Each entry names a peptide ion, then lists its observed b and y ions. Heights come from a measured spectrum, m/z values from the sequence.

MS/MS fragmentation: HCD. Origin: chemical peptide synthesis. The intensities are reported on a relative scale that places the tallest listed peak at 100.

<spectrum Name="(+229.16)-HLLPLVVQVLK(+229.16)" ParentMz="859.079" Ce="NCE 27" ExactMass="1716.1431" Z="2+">
<mass>367.2291 376.2757 480.3132 489.3598 588.4282 593.3973 716.4868 803.5341 815.5552 902.6025 914.6236 1001.6709 1124.7605 1129.7295 1228.7979 1237.8445 1341.8820 1350.9286</mass>
<rel>27 20 43 12 6 100 9 5 11 7 5 5 67 2 3 19 4 11</rel>
<annotation>"b1" "y1" "b2" "y2" "y3" "b3" "y4" "b5" "y5" "b6" "y6" "b7" "y8" "b8" "b9" "y9" "b10" "y10"</annotation>
</spectrum>

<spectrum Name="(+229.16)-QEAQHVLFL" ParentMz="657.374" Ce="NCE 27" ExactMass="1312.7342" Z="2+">
<mass>279.1703 392.2544 412.2166 461.7508 487.2714 518.2928 558.3085 591.8271 628.3817 686.3671 823.4260 922.4944 1035.5785</mass>
<rel>5 2 71 100 1 99 1 40 2 11 6 5 1</rel>
<annotation>"y2" "y3" "b5^2" "b6^2" "b2" "b7^2" "b3" "b8^2" "y5" "b4" "b5" "b6" "b7"</annotation>
</spectrum>

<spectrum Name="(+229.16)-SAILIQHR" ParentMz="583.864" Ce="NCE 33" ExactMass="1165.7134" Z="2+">
<mass>175.1190 277.1639 312.1779 317.2022 388.2393 440.2365 496.8082 501.3234 553.3205 614.4075 666.4045 727.4915 779.4886 850.5258 855.5501 992.6090</mass>
<rel>100 4 10 23 24 10 9 31 12 47 18 40 14 17 51 21</rel>
<annotation>"y1" "y4^2" "y2" "b1" "b2" "y3" "b7^2" "b3" "y4" "b4" "y5" "b5" "y6" "y7" "b6" "b7"</annotation>
</spectrum>

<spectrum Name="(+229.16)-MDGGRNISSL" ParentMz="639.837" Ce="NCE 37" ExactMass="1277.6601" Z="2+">
<mass>132.1019 219.1339 361.2107 373.6945 430.7159 476.2376 487.2580 530.7740 574.2900 590.2806 803.4370 918.4639</mass>
<rel>15 31 31 38 38 92 15 23 31 15 100 23</rel>
<annotation>"y1" "y2" "b1" "b5^2" "b6^2" "b2" "b7^2" "b8^2" "b9^2" "b4" "y8" "y9"</annotation>
</spectrum>

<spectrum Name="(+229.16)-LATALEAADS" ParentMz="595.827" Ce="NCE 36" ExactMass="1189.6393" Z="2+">
<mass>106.0499 221.0768 292.1139 343.2543 363.1510 414.2914 515.3391 586.3762 699.4603 828.5028 899.5400 970.5771</mass>
<rel>5 14 1 8 1 7 17 100 68 54 17 3</rel>
<annotation>"y1" "y2" "y3" "b1" "y4" "b2" "b3" "b4" "b5" "b6" "b7" "b8"</annotation>
</spectrum>

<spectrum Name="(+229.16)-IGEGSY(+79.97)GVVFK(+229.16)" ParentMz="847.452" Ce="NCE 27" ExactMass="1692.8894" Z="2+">
<mass>343.2543 376.2757 400.2757 523.3442 529.3184 586.3398 622.4125 673.3718 778.5024 916.4015 1021.5321 1072.4913 1108.5641 1165.5856 1171.5598 1318.6282 1351.6497</mass>
<rel>79 73 25 69 100 16 31 10 15 11 7 23 8 58 28 23 45</rel>
<annotation>"b1" "y1" "b2" "y2" "b3" "b4" "y3" "b5" "y5" "b6" "y6" "b8" "y7" "y8" "b9" "b10" "y10"</annotation>
</spectrum>

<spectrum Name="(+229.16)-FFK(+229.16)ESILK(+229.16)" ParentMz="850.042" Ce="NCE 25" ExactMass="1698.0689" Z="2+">
<mass>376.2757 377.2386 489.3598 505.8074 524.3070 588.3918 602.4438 605.8654 661.9260 662.4075 689.4759 881.5649 1010.6075 1097.6395 1175.7764 1210.7236 1323.8077</mass>
<rel>100 24 52 8 16 8 10 7 28 34 53 25 41 13 18 44 68</rel>
<annotation>"y1" "b1" "y2" "b4^2" "b2" "y6^2" "y3" "b6^2" "y7^2" "b7^2" "y4" "b3" "b4" "b5" "y6" "b6" "b7"</annotation>
</spectrum>

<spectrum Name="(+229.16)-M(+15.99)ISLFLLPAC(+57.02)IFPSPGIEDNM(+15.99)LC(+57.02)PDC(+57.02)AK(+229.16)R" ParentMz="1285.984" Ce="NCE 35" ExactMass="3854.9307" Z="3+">
<mass>175.1190 377.2056 382.2260 488.2658 490.2897 568.2811 577.3217 603.4139 624.8232 690.4058 698.3409 755.3623 763.4446 812.8758 837.4742 877.3971 878.4716 950.5582 975.5243 1010.9763 1054.4922 1063.6423 1103.0187 1135.5549 1176.5529 1231.7322 1233.0948 1248.6390 1391.7628 1395.6744 1504.8469 1509.7174 1624.7443 1651.9153 1753.7869</mass>
<rel>12 14 25 11 8 6 13 3 3 27 1 13 37 2 57 1 2 84 32 17 3 100 14 15 5 4 1 7 4 2 2 4 1 1 1</rel>
<annotation>"y1" "b1" "y4^2" "y6^2" "b2" "y7^2" "b3" "y3" "y8^2" "b4" "y9^2" "y10^2" "y4" "y11^2" "b5" "y12^2" "y5" "b6" "y6" "y15^2" "y16^2" "b7" "y17^2" "y7" "y18^2" "b9" "y19^2" "y8" "b10" "y9" "b11" "y10" "y11" "b12" "y12"</annotation>
</spectrum>

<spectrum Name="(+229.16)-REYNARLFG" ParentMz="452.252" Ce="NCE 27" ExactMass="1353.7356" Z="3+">
<mass>193.6393 223.1077 258.1606 339.6923 396.7137 432.2323 563.3300 677.3729 678.3773 840.4363 969.4789</mass>
<rel>36 100 59 18 55 45 77 45 18 45 9</rel>
<annotation>"b1^2" "y2" "b2^2" "b3^2" "b4^2" "b5^2" "y5" "y6" "b3" "y7" "y8"</annotation>
</spectrum>

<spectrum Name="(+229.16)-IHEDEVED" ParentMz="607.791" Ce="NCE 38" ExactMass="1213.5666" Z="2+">
<mass>134.0448 263.0874 343.2543 362.6950 427.2163 476.7505 480.3132 609.3558 724.3827 853.4253 952.4937</mass>
<rel>7 2 12 100 77 7 19 7 18 24 3</rel>
<annotation>"y1" "y2" "b1" "b4^2" "b5^2" "b6^2" "b2" "b3" "b4" "b5" "b6"</annotation>
</spectrum>

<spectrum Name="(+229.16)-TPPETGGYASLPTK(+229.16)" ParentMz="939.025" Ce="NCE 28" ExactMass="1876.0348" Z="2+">
<mass>331.2179 376.2757 574.3762 654.3660 687.4603 725.3930 755.4137 773.9194 812.4351 845.5294 869.4566 1103.5570 1122.6356 1190.5891 1223.6833 1303.6731 1449.7787 1546.8314</mass>
<rel>48 8 37 5 6 3 2 100 2 4 2 2 3 3 3 9 2 14</rel>
<annotation>"b1" "y1" "y3" "b4" "y4" "y12^2" "b5" "y13^2" "b6" "y6" "b7" "b9" "y9" "b10" "y10" "b11" "y12" "y13"</annotation>
</spectrum>

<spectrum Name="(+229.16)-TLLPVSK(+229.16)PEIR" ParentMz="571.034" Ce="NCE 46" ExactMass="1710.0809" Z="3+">
<mass>175.1190 288.2030 331.2179 417.2456 444.3019 479.7978 514.2984 557.3860 577.8584 599.4022 634.4004 654.4388 690.9424 712.4499 753.5072 840.5392 871.5563 958.5883 1057.6567 1154.7095 1267.7936</mass>
<rel>59 75 65 1 100 2 26 83 24 6 4 3 1 3 7 6 3 9 6 40 4</rel>
<annotation>"y1" "y2" "b1" "y3" "b2" "y6^2" "y4" "b3" "y8^2" "b7^2" "y9^2" "b4" "y10^2" "b9^2" "b5" "b6" "y5" "y6" "y7" "y8" "y9"</annotation>
</spectrum>

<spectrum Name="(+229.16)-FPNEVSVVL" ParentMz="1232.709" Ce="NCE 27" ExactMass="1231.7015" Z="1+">
<mass>377.2386 474.2914 588.3343 717.3769 816.4453 856.4775 903.4774 1002.5458 1101.6141</mass>
<rel>61 4 9 49 75 35 51 99 100</rel>
<annotation>"b1" "b2" "b3" "b4" "b5" "y8" "b6" "b7" "b8"</annotation>
</spectrum>